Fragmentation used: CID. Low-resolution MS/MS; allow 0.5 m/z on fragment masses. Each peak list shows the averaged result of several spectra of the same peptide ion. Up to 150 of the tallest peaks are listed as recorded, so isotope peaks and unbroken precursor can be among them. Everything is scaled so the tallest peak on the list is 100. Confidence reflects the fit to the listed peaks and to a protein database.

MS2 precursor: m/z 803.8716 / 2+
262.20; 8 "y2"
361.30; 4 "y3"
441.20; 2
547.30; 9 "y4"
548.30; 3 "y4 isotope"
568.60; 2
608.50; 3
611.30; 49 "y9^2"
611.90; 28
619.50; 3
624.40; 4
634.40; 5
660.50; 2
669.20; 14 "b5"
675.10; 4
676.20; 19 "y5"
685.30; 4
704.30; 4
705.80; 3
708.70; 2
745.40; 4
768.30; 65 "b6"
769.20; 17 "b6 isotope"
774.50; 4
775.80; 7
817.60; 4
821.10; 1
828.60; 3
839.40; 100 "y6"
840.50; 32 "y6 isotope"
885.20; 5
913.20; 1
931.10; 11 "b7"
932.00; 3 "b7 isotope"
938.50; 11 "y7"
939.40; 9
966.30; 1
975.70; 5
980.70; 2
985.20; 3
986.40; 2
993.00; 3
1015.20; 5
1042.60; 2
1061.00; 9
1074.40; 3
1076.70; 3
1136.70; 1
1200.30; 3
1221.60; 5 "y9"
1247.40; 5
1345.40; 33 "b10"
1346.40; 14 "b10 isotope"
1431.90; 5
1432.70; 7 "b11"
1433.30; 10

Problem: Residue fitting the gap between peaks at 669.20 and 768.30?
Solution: Spacing 99.10 -> valine (V), residue mass 99.07.

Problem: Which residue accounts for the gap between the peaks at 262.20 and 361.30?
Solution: Observed difference: 99.10. Matching residue: valine (V). Residue mass: 99.07.

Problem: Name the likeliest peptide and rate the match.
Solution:
1) C(pyrocam)LEPWVYEWVSR (high)

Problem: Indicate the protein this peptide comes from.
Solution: Putative D-lactate dehydrogenase C713.03, mitochondrial (SPBC713.03, Q9C1X2), residues 465 to 476.

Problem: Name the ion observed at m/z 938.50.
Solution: m/z 938.50 is assigned as y7, that is, the last 7 residues (VYEWVSR), charge 1+.

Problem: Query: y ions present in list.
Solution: y2, y3, y4, y5, y6, y7 and y9.